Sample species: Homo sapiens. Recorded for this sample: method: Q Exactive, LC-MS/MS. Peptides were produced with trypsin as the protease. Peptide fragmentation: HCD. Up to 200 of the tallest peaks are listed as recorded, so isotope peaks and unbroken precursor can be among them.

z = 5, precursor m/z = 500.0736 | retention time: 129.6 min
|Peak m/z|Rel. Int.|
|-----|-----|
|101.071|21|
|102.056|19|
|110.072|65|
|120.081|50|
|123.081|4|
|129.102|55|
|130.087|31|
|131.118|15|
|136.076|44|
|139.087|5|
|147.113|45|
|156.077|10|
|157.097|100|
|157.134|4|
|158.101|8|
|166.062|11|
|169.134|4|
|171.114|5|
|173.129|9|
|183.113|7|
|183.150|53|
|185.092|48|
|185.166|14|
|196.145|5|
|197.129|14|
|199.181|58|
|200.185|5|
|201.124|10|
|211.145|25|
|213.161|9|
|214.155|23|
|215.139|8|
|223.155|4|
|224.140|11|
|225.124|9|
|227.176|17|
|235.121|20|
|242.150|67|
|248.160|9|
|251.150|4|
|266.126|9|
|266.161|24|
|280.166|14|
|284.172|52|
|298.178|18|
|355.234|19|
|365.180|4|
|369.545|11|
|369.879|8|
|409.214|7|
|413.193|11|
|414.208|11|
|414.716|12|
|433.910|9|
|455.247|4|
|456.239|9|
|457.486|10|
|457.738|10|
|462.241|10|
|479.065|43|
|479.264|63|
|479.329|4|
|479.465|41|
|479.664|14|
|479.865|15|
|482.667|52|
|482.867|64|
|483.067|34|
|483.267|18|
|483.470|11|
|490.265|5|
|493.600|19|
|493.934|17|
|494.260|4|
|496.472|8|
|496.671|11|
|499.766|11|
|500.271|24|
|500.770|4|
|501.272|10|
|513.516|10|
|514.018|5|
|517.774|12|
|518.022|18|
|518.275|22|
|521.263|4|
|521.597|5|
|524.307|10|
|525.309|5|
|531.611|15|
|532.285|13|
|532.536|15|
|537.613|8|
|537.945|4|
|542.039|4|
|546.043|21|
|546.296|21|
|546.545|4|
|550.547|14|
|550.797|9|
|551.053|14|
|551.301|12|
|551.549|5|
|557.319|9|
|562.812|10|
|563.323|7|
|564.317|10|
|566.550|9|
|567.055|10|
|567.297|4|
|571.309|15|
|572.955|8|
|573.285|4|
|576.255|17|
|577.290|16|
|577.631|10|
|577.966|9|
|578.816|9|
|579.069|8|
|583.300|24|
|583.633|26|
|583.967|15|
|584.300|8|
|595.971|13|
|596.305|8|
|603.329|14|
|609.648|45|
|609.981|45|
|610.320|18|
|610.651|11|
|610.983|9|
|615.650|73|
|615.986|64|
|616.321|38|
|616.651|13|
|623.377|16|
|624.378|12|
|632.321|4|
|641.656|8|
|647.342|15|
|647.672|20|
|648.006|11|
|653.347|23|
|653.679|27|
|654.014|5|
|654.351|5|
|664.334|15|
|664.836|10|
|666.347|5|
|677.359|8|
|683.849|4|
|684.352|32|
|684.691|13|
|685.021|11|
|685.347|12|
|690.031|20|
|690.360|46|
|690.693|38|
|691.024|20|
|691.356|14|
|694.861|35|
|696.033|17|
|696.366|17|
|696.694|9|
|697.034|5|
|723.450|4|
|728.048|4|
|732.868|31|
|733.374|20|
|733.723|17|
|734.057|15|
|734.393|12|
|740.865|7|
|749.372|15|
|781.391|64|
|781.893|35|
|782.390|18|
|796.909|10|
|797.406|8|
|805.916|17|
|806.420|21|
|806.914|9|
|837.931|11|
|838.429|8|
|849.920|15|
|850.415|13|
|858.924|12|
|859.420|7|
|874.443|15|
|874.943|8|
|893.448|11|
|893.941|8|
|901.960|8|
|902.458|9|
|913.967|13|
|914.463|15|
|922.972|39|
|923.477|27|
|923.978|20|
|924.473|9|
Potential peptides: {"SPLLQLPHIEEDNLRRVSN(+0.98)HK": "leaning", "SPLLQLPHIEEDN(+0.98)LRRVSNHK": "doubtful"}
The fragments leave the site open.
Neutral mass: 2495.332 Da
Peaks accounted for, taking the likeliest candidate:
imm. Q: 101.07
imm. E: 102.06
imm. H: 110.07
y1-H2O: 129.10
y1-NH3: 130.09
y1: 147.11
a2: 157.10
a2 iso1: 158.10
b2: 185.09
y2-H2O: 266.16
b3-H2O: 280.17
y2: 284.17
b3: 298.18
internal LLQ: 355.23
y20^5: 482.67
y20^5 iso1: 482.87
y20^5 iso2: 483.07
y20^5 iso3: 483.27
precursor-H2O^5: 496.47
precursor-NH3^5: 496.67
y13+++: 537.61
y13+++ iso1: 537.95
y14+++: 583.30
y14+++ iso1: 583.63
y14+++ iso2: 583.97
y14+++ iso3: 584.30
y15+++: 615.65
y15+++ iso1: 615.99
y15+++ iso2: 616.32
y15+++ iso3: 616.65
y16+++: 653.35
y16+++ iso1: 653.68
y16+++ iso2: 654.01
y16+++ iso3: 654.35
y17+++: 696.03
y17+++ iso1: 696.37
y17+++ iso2: 696.69
y17+++ iso3: 697.03
y18+++: 733.72
y18+++ iso1: 734.06
y18+++ iso2: 734.39
y12-NH3++: 740.87
y12++: 749.37
y13-H2O++: 796.91
y13-H2O++ iso1: 797.41
y13++: 805.92
y13++ iso1: 806.42
y14++: 874.44
y14++ iso1: 874.94
y15-H2O++: 913.97
y15-H2O++ iso1: 914.46
y15++: 922.97
y15++ iso1: 923.48
y15++ iso2: 923.98
y15++ iso3: 924.47